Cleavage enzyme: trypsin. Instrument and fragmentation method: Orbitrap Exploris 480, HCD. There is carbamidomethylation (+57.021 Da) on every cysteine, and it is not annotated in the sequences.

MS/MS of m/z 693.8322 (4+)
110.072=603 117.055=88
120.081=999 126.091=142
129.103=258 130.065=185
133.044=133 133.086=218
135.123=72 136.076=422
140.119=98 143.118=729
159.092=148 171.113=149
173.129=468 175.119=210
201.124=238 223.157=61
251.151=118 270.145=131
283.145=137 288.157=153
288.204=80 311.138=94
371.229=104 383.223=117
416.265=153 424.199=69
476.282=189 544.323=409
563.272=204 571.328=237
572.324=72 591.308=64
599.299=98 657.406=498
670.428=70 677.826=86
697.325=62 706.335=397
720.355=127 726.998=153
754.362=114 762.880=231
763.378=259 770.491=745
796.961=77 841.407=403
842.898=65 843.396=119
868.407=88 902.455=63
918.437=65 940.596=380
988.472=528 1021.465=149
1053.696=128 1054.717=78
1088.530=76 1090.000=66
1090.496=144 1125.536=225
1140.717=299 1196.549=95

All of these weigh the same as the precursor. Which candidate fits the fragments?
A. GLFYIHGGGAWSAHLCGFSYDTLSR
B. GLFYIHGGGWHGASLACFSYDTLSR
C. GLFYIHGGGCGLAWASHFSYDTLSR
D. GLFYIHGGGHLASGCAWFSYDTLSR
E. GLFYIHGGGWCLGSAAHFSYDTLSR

Option E, GLFYIHGGGWCLGSAAHFSYDTLSR. Count the b and y ions that match: 11 for A, 13 for B, 13 for C, 11 for D and 18 for E.

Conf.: almost certain
Assigned peaks:
m/z 175.119: y1
m/z 476.282: y4
m/z 591.308: y5
m/z 754.362: y6
m/z 841.407: y7
m/z 988.472: y8
m/z 1125.536: y9
m/z 563.272: y9(2+)
m/z 677.826: y12(2+)
m/z 706.335: y13(2+)
m/z 762.880: y14(2+)
m/z 842.898: y15(2+)
m/z 1021.465: y19(2+)
m/z 1090.000: y20(2+)
m/z 726.998: y20(3+)
m/z 171.113: b2
m/z 902.455: b9
m/z 1088.530: b10
m/z 697.325: y13-H2O(2+)
m/z 143.118: a2
m/z 173.129: internal-LS-CO
m/z 201.124: internal-LS
m/z 223.157: internal-IH-CO
m/z 251.151: internal-IH
m/z 283.145: internal-FY-CO
m/z 311.138: internal-FY
m/z 110.072: imm. H
m/z 120.081: imm. F
m/z 133.044: imm. C(cam)
m/z 136.076: imm. Y
m/z 159.092: imm. W
m/z 763.378: y14(2+) isotope
m/z 843.396: y15(2+) isotope
m/z 1090.496: y20(2+) isotope